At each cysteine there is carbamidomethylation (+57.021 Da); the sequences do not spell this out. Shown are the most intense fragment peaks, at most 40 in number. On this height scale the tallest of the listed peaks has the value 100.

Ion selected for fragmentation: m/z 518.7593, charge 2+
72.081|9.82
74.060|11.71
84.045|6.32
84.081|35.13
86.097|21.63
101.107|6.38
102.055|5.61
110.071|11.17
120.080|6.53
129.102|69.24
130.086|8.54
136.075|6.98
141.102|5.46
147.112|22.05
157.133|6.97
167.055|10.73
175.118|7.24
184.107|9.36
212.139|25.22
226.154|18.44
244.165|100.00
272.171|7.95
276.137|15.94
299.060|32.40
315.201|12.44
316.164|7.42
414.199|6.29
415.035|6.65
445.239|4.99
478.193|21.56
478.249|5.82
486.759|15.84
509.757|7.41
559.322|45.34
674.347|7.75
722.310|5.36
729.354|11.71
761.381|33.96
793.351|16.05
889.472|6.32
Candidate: M(+15.99)KSDPFAPK
Reliability: 0.99
PTMs: oxidation on M1 | Elemental formula: C46H73N11O14S | Calculated mass: 1035.5059 Da | Precursor mass error: -1.8 ppm | Bonds covered: 7 of 8 | Species: Mus musculus | Precursor neutral mass: 1035.504 Da
Peak annotations:
- y2, 244.165
- y1-H2O, 129.102
- y5, 559.322
- imm(K-NH3), 84.081
- y7, 761.381
- b2-CH4SO, 212.139
- y1, 147.112
- b4, 478.193
- y2-H2O, 226.154
- b7, 793.351
- b2, 276.137
- parent-CH4SO^2+, 486.759
- y3, 315.201
- b7-CH4SO, 729.354
- y1-NH3, 130.086
- y6, 674.347
- internal PFA, 316.164
- parent-H2O^2+, 509.757
- imm(F), 120.080
- imm(K), 101.107
- y8, 889.472
- b4-CH4SO, 414.199
- b6, 722.310
- y8^2+, 445.239

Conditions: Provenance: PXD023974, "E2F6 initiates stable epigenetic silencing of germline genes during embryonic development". Species: Mus musculus. Sample conditions: strain: E14TG2a embryonic stem cells; material: nuclear extract; genotype: control (no tagged E2F6); treatment: anti-HA immunoprecipitation. Recorded on Q Exactive Plus.